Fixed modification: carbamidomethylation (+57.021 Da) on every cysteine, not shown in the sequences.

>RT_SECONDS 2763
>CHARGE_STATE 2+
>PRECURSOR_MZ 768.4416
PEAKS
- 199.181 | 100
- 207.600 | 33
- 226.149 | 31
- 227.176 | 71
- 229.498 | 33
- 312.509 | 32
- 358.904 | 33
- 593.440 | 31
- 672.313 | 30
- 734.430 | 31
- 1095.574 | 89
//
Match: IILTPISEFIFDK - 0.60
Neutral mass: 1534.869 Da
Interpreted peaks:
199.181,a2
227.176,b2
1095.574,y9

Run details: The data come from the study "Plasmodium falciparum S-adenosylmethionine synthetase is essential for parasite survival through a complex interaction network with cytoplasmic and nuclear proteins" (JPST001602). Sample conditions: organism: Plasmodium falciparum; strain: NF54; extract: streptavidin pull-down of biotinylated proteins; method: nanoLC-MS/MS Orbitrap Exploris 480 DDA positive mode. Proteins were cut into peptides with trypsin. Peptides were fragmented with HCD.